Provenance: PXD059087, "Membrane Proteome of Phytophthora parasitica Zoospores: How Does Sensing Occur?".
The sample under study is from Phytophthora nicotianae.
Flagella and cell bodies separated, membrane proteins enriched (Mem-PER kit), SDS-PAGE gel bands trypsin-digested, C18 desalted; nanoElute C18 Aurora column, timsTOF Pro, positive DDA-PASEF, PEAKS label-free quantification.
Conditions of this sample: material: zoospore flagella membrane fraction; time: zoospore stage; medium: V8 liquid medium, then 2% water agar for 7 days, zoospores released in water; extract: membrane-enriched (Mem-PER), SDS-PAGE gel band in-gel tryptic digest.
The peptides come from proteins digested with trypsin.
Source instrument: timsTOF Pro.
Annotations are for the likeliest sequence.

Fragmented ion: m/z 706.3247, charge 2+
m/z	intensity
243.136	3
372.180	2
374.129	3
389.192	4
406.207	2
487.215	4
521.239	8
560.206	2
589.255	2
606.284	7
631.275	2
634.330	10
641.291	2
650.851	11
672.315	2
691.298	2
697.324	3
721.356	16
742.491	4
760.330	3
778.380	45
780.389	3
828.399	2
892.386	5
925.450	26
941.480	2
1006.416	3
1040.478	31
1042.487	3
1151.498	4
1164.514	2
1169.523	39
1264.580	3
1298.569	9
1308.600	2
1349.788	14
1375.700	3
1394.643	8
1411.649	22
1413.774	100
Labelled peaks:
778.380 → y7
1169.523 → y10
1040.478 → y9
925.450 → y8
1411.649 → p
721.356 → y6
634.330 → y5
1298.569 → y11
521.239 → y4
1151.498 → y10-H2O
487.215 → b4
389.192 → y3-NH3
697.324 → p-H2O²⁺
760.330 → b7-H2O
243.136 → b2
406.207 → y3
691.298 → b6
372.180 → b3
Ranking:
1) IEEDFGSLDQMK: 99%
Molecular formula: C60H94N14O23S
Calculated monoisotopic mass: 1410.6337 Da
Error: +0.8 ppm
Bond coverage: 9 of 11
Residues whose order the peaks leave open: Q10-K12